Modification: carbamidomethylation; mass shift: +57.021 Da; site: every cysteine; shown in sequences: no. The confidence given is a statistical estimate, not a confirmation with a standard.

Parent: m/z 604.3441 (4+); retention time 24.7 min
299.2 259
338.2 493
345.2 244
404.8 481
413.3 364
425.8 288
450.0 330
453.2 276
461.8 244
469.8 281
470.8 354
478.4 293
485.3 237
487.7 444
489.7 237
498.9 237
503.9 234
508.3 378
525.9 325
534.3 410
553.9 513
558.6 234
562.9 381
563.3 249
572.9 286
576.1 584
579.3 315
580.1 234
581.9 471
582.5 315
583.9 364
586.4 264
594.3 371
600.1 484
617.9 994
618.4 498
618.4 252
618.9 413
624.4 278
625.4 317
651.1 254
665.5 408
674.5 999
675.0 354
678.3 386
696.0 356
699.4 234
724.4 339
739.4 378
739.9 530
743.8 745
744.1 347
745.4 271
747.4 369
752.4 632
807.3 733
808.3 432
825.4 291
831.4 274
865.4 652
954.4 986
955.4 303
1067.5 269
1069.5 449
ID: GKIIRKEIPAKIIFEDDRCL
Confidence: 0.99
Not ruled out: n/a
Calculated monoisotopic mass: 2413.3515 Da | Share of listed intensity explained: 31% | Cleavages seen: 11 of 19 | From protein: Adenosine 5'-monophosphoramidase HINT1 (HINT1, P49773) | Position in protein: 20-39 | Measured neutral mass: 2413.347 Da
Ions assigned: 674.5 b12++ | 617.9 b11++ | 954.4 y7+ | 807.3 y6+ | 553.9 b10++ | 600.1 parent-H2O++++ | 808.3 y6+ isotope | 678.3 y5+ | 413.3 b7++ | 744.1 y18+++ | 955.4 y7+ isotope | 825.4 b7+ | 469.8 b8++ | 1067.5 y8+ | 299.2 b3+ | 563.3 y4+

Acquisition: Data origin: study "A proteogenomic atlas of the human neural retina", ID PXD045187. Organism: Homo sapiens. Sample conditions: material: neural retina; clinical group: healthy (no visual impairment). Digest: chymotrypsin. The spectra were recorded on timsTOF Pro 2. Fragment m/z values are accurate only to about 0.5.